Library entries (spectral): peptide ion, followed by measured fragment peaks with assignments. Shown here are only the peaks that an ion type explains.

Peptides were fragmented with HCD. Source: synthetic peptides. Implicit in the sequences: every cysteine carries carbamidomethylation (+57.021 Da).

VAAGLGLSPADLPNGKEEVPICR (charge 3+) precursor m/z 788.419
```text
> 141.10: 7% [internal PA-CO]
> 143.12: 39% [a2]
> 169.10: 10% [internal PA]
> 171.11: 62% [b2]
> 175.12: 18% [y1]
> 183.11: 8% [internal LS-H2O]
> 183.15: 11% [internal LP-CO]
> 185.09: 10% [internal SP]
> 197.13: 12% [internal VP]
> 200.10: 20% [internal AAG]
> 201.12: 11% [internal LS]
> 211.14: 9% [internal LP]
> 212.10: 10% [internal PN]
> 228.13: 21% [internal GLG]
> 242.15: 19% [b3]
> 256.13: 8% [internal SPA]
> 258.14: 9% [internal KE]
> 271.18: 10% [a4]
> 284.12: 73% [internal PAD]
> 299.17: 25% [b4]
> 310.21: 10% [internal VPI]
> 313.19: 14% [internal AAGL]
> 335.15: 8% [y2]
> 341.22: 9% [internal GLGL]
> 369.21: 18% [internal LSPA]
> 371.16: 31% [internal SPAD]
> 384.26: 16% [a5]
> 397.21: 20% [internal PADL]
> 412.26: 7% [b5]
> 526.26: 7% [internal PNGKE]
> 528.26: 6% [y4-NH3]
> 545.29: 80% [y4]
> 641.32: 8% [y11-NH3^2]
> 644.36: 24% [y5]
> 649.83: 40% [y11^2]
> 655.31: 7% [internal PNGKEE]
> 706.37: 20% [y12^2]
> 773.40: 21% [y6]
> 839.42: 6% [y15-NH3^2]
> 847.93: 31% [y15^2]
> 891.45: 11% [y16^2]
> 902.44: 28% [y7]
> 1087.56: 17% [y9]
> 1201.60: 12% [y10]
> 1281.63: 14% [y11-NH3]
> 1298.65: 100% [y11]
> 1411.73: 13% [y12]
```
Confidence: very high

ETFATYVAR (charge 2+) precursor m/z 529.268
```text
> 120.08: 75% [immonium F]
> 136.08: 1% [immonium Y]
> 145.10: 2% [internal AT-CO]
> 173.09: 4% [internal AT]
> 175.12: 13% [y1]
> 191.12: 8% [internal FA-CO]
> 203.10: 16% [a2]
> 213.09: 23% [b2-H2O]
> 219.11: 8% [internal FA]
> 221.13: 7% [internal TF-CO]
> 229.13: 4% [y2-NH3]
> 231.10: 11% [b2]
> 237.12: 3% [internal TY-CO]
> 246.16: 16% [y2]
> 249.12: 3% [internal TF]
> 265.12: 3% [internal TY]
> 296.16: 2% [y5-H2O^2]
> 302.15: 4% [internal TFA-H2O]
> 305.17: 2% [y5^2]
> 318.14: 2% [internal ATY-H2O]
> 320.16: 4% [internal TFA]
> 328.20: 3% [y3-NH3]
> 331.68: 9% [y6-H2O^2]
> 336.15: 1% [internal ATY]
> 345.22: 25% [y3]
> 360.15: 22% [b3-H2O]
> 364.18: 2% [internal TYV]
> 378.16: 3% [b3]
> 405.22: 11% [y7-H2O^2]
> 431.19: 7% [b4-H2O]
> 435.22: 1% [internal ATYV]
> 449.20: 1% [b4]
> 491.26: 2% [y4-NH3]
> 508.29: 55% [y4]
> 532.24: 6% [b5-H2O]
> 591.32: 3% [y5-H2O]
> 609.33: 100% [y5]
> 662.36: 14% [y6-H2O]
> 680.37: 74% [y6]
> 809.43: 4% [y7-H2O]
> 810.42: 2% [y7-NH3]
> 827.44: 57% [y7]
> 928.48: 3% [y8]
```
Confidence: very high

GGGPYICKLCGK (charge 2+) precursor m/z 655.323
```text
> 129.10: 14% [y1-H2O]
> 130.09: 2% [y1-NH3]
> 147.11: 10% [y1]
> 155.08: 3% [internal GP]
> 172.07: 2% [b3]
> 186.12: 3% [y2-H2O]
> 204.13: 33% [y2]
> 233.13: 5% [internal PY-CO]
> 261.12: 4% [internal PY]
> 269.12: 7% [b4]
> 289.13: 4% [internal CK]
> 318.14: 4% [internal GPY]
> 346.15: 2% [y3-H2O]
> 364.16: 38% [y3]
> 374.21: 2% [internal PYI]
> 402.22: 3% [internal ICK]
> 404.19: 21% [a5]
> 414.18: 2% [b5-H2O]
> 432.19: 28% [b5]
> 477.25: 19% [y4]
> 517.28: 30% [a6]
> 521.27: 3% [y8^2]
> 527.26: 3% [b6-H2O]
> 545.27: 28% [b6]
> 562.25: 2% [internal CKLC]
> 569.79: 88% [y9^2]
> 598.30: 84% [y10^2]
> 605.34: 18% [y5]
> 626.81: 21% [y11^2]
> 646.31: 23% [precursor-H2O^2]
> 677.31: 4% [a7]
> 687.29: 2% [b7-H2O]
> 705.30: 6% [b7]
> 748.35: 3% [y6-NH3]
> 765.37: 100% [y6]
> 833.40: 5% [b8]
> 878.46: 41% [y7]
> 928.47: 2% [b9-H2O]
> 946.48: 22% [b9]
> 1041.53: 16% [y8]
> 1106.51: 24% [b10]
> 1138.57: 3% [y9]
```
Confidence: very high

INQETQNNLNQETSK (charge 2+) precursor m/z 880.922
```text
> 101.07: 11% [immonium Q]
> 147.11: 11% [y1]
> 211.11: 7% [b2-NH3]
> 228.13: 30% [b2]
> 230.11: 8% [internal TQ]
> 234.14: 31% [y2]
> 243.11: 22% [internal NQ]
> 258.11: 24% [internal QE]
> 335.19: 50% [y3]
> 339.16: 10% [b3-NH3]
> 341.14: 7% [internal QET-H2O]
> 356.19: 41% [b3]
> 359.15: 8% [internal QET]
> 372.15: 18% [internal NQE]
> 446.22: 9% [y4-H2O]
> 457.24: 7% [a4]
> 464.23: 36% [y4]
> 468.21: 12% [b4-NH3]
> 473.20: 9% [internal NQET]
> 485.23: 32% [b4]
> 568.27: 12% [b5-H2O]
> 575.26: 7% [y5-NH3]
> 586.28: 11% [b5]
> 592.29: 31% [y5]
> 689.31: 9% [y6-NH3]
> 696.32: 7% [b6-H2O]
> 706.33: 78% [y6]
> 714.34: 10% [b6]
> 758.35: 51% [y13-H2O^2]
> 767.36: 35% [y13^2]
> 811.36: 11% [b7-NH3]
> 815.38: 9% [y14-H2O^2]
> 815.87: 14% [y14-NH3^2]
> 819.42: 33% [y7]
> 824.38: 16% [y14^2]
> 828.38: 9% [b7]
> 871.92: 24% [precursor-H2O^2]
> 872.41: 54% [precursor-NH3^2]
> 925.40: 11% [b8-NH3]
> 933.46: 53% [y8]
> 942.42: 11% [b8]
> 1030.48: 11% [y9-NH3]
> 1038.48: 10% [b9-NH3]
> 1047.50: 84% [y9]
> 1055.51: 12% [b9]
> 1158.54: 24% [y10-NH3]
> 1175.56: 51% [y10]
> 1259.59: 16% [y11-NH3]
> 1276.61: 100% [y11]
> 1387.64: 8% [y12-H2O]
> 1388.63: 11% [y12-NH3]
> 1405.65: 51% [y12]
> 1516.69: 8% [y13-NH3]
> 1533.72: 12% [y13]
```
Confidence: very high